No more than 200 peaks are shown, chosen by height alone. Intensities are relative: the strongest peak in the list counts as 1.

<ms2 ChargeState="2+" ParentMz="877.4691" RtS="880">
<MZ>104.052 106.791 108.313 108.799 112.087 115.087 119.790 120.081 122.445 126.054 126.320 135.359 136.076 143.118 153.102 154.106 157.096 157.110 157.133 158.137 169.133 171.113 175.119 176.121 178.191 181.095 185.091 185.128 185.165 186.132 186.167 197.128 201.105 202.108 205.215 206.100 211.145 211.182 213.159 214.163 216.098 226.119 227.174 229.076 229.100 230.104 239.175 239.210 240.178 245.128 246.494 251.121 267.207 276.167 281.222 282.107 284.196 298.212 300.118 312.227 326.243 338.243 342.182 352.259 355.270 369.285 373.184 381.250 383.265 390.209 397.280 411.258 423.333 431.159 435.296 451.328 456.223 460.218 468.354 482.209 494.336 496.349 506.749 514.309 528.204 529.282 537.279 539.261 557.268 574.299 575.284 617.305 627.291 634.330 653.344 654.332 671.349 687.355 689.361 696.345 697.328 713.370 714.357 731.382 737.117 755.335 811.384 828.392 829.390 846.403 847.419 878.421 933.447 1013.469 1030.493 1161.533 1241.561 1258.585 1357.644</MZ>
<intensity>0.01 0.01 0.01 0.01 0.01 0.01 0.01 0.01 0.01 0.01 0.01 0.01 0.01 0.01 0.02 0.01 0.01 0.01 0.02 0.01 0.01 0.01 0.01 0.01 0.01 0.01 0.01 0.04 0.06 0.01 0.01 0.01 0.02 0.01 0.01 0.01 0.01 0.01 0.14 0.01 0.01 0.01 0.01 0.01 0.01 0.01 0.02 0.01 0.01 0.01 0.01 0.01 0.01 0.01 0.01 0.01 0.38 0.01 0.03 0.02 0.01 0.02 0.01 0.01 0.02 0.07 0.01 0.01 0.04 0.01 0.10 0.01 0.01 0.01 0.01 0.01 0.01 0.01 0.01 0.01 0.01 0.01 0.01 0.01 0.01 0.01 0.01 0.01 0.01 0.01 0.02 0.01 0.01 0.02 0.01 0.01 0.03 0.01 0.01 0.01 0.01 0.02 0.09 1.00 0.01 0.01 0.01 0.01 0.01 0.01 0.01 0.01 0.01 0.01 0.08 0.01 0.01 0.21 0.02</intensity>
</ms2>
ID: LVALVPMPSDPPFNTR 90%
Modified residues: none
Molecular formula: C80H128N20O22S
Calculated mass: 1752.9233 Da
Precursor error: +0.2 ppm
Intensity explained: 89%
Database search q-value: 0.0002
Neutral mass: 1752.924 Da
Residues the ladder does not order: L1-V2
Assigned peaks: y1 at 175.12 | y2 at 276.17 | y3 at 390.21 | y4 at 537.28 | y5 at 634.33 | y6 at 731.38 | y7 at 846.40 | y8 at 933.45 | y9 at 1030.49 | y10 at 1161.53 | y11 at 1258.59 | y12 at 1357.64 | b2 at 213.16 | b3 at 284.20 | b4 at 397.28 | b5 at 496.35 | y3-NH3 at 373.18 | y5-NH3 at 617.31 | y6-H2O at 713.37 | y6-NH3 at 714.36 | y7-H2O at 828.39 | y9-NH3 at 1013.47 | y9-H2O^2 at 506.75 | y11-NH3 at 1241.56 | a2 at 185.17 | a4 at 369.29 | a5 at 468.35 | VA-CO internal at 143.12 | PS-CO internal at 157.10 | AL-CO internal at 157.13 | VP-CO internal at 169.13 | VA internal at 171.11 | PS internal at 185.09 | AL internal at 185.13 | VP internal at 197.13 | PM-CO internal at 201.11 | NT internal at 216.10 | PM internal at 229.10 | PF internal at 245.13 | PSD-H2O internal at 282.11 | PSD internal at 300.12 | PPF internal at 342.18 | ALVP internal at 381.25 | VALV internal at 383.27 | MPSD internal at 431.16 | PPFN internal at 456.22 | PFNT internal at 460.22 | PPFNT internal at 557.27 | M immonium at 104.05 | R-NH3 immonium at 112.09 | F immonium at 120.08 | AL-CO internal 13C at 158.14 | y1 13C at 176.12 | AL internal 13C at 186.13 | a2 13C at 186.17 | PM-CO internal 13C at 202.11 | b2 13C at 214.16 | PM internal 13C at 230.10

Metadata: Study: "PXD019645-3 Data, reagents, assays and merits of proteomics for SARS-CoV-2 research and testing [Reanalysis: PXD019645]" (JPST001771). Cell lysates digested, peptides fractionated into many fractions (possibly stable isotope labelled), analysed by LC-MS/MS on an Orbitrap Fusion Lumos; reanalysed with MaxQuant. Experimental condition: material: cells. Protease used: trypsin. Instrument for these spectra: Orbitrap Fusion Lumos.